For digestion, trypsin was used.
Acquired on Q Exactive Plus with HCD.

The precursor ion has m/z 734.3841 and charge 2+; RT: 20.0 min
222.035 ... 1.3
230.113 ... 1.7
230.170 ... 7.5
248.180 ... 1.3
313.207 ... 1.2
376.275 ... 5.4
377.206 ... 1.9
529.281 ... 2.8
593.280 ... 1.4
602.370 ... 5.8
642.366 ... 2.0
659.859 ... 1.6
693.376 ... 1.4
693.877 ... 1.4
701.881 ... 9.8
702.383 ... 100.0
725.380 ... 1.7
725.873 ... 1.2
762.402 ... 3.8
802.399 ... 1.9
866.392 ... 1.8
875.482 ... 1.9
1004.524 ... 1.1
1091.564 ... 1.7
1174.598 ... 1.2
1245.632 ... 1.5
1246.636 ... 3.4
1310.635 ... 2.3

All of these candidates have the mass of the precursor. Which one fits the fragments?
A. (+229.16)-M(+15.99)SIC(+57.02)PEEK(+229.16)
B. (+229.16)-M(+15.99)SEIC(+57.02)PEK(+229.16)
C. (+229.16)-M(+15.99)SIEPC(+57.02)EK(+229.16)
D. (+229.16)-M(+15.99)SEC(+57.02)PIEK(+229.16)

Final answer: B, (+229.16)-M(+15.99)SEIC(+57.02)PEK(+229.16).

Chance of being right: 0.99
Peak identities: cleaved tag at 230.170, y1 at 376.275, b1 at 377.206, b3-CH4SO at 529.281, b3 at 593.280, y3 at 602.370, b4-CH4SO at 642.366, precursor-CH4SO++ at 702.383, precursor-H2O++ at 725.380, precursor-NH3++ at 725.873, y4 at 762.402, b5-CH4SO at 802.399, b5 at 866.392, y5 at 875.482, y6 at 1004.524, y7 at 1091.564